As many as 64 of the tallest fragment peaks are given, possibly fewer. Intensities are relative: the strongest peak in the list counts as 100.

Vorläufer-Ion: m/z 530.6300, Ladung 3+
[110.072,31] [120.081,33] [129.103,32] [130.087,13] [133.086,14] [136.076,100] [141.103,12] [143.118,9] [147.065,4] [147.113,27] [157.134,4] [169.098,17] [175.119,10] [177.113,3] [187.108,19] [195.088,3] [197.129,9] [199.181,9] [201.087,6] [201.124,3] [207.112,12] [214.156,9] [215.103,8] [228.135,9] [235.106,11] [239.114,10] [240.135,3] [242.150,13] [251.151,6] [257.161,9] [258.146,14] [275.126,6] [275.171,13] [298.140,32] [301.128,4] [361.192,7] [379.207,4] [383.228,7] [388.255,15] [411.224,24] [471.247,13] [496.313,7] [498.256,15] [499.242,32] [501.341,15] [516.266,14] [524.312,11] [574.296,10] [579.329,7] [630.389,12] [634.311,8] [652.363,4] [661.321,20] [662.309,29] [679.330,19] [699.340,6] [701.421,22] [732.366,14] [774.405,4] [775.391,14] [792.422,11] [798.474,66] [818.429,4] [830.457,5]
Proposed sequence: QLHHYLPAEILQK
How sure: fairly high
Modified residues: none
Mass error: -2.8 ppm
Source protein: Poly(A) polymerase gamma (PAPOLG, Q9BWT3)
Protein's organism: Homo sapiens
Identified fragments: 110.072 immonium H, 129.103 y(1)-H2O, 130.087 y(1)-NH3, 136.076 immonium Y, 141.103 int(PA-CO), 147.113 y(1), 169.098 int(PA), 201.087 int(AE), 214.156 a(2), 242.150 b(2), 251.151 int(LH), 257.161 y(2)-H2O, 258.146 y(2)-NH3, 275.126 int(HH), 275.171 y(2), 298.140 int(PAE), 301.128 int(HY), 361.192 b(3)-H2O, 379.207 b(3), 388.255 y(3), 411.224 int(LPAE), 498.256 b(4)-H2O, 499.242 b(4)-NH3, 501.341 y(4), 516.266 b(4), 630.389 y(5), 652.363 int(PAEILQ), 661.321 b(5)-H2O, 662.309 b(5)-NH3, 679.330 b(5), 701.421 y(6), 774.405 b(6)-H2O, 775.391 b(6)-NH3, 792.422 b(6), 798.474 y(7)

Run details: Species sampled: Homo sapiens. Experimental condition: strain: HEK293T; material: cells; method: Q Exactive, data-dependent MS/MS. Enzyme: trypsin. Method used for fragmentation: HCD.